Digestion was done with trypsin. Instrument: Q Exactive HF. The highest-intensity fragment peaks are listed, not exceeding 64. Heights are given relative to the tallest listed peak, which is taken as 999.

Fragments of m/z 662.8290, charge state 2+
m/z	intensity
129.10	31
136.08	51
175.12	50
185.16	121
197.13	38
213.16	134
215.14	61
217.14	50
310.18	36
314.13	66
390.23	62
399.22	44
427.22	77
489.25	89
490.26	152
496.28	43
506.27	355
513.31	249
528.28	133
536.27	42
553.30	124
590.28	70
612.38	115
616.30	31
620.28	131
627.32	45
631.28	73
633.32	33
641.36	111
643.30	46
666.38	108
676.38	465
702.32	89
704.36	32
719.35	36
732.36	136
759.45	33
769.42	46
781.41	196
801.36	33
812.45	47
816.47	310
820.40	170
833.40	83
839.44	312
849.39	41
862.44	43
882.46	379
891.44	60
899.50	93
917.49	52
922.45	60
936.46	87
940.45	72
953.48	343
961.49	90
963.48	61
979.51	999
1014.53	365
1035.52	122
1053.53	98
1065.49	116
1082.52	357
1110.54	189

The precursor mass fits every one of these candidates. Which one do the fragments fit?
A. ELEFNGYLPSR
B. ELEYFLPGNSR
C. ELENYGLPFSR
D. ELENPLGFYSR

C (ELENYGLPFSR).

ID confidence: high, 99%
Assigned peaks:
175.12 → y1
506.27 → y4
676.38 → y6
839.44 → y7
953.48 → y8
1082.52 → y9
489.25 → y4-17
936.46 → y8-17
1065.49 → y9-17
215.14 → a2
136.08 → Imm-Y